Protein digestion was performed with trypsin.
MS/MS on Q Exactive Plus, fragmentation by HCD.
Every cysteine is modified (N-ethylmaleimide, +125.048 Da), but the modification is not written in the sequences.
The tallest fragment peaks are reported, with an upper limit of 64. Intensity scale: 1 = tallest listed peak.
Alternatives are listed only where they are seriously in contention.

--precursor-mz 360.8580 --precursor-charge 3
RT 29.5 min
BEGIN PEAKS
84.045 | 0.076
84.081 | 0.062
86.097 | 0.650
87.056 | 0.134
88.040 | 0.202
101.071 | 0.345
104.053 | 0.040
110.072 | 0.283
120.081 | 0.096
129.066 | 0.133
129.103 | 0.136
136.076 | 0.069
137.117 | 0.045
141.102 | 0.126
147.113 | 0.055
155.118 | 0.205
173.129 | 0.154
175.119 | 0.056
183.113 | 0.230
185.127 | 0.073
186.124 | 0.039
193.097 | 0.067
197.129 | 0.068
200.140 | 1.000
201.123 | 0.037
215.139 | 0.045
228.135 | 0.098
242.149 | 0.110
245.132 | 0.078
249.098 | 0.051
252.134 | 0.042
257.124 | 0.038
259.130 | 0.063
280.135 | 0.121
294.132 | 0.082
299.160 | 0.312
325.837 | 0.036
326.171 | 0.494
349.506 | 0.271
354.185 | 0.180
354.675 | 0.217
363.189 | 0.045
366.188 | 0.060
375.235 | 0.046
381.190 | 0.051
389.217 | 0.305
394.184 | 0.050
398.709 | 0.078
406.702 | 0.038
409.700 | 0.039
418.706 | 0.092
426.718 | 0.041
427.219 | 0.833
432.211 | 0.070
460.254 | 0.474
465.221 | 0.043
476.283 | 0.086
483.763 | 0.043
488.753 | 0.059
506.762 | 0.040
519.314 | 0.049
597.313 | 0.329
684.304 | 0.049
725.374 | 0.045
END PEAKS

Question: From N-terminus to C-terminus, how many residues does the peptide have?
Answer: It contains 10 residues.

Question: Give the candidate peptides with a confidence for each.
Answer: NIGAQHAFGR(+10.01), probability 0.99

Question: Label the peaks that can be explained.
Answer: 84.045 (imm. Q-NH3), 86.097 (imm. L/I), 87.056 (a1), 101.071 (imm. Q), 110.072 (imm. H), 120.081 (imm. F), 129.066 (int GA), 185.127 (y1), 200.140 (a2), 228.135 (b2), 242.149 (y2), 257.124 (int GAQ), 299.160 (y5(2+)), 354.675 (y6-NH3(2+)), 363.189 (y6(2+)), 389.217 (y3), 394.184 (int GAQH), 398.709 (y7(2+)), 418.706 (y8-NH3(2+)), 427.219 (y8(2+)), 460.254 (y4), 483.763 (y9(2+)), 597.313 (y5), 725.374 (y6)

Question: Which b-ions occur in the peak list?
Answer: b2.

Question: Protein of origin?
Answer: Adenosylhomocysteinase-like 1 (AhcyL1, Q9VZX9), residues 99 to 108.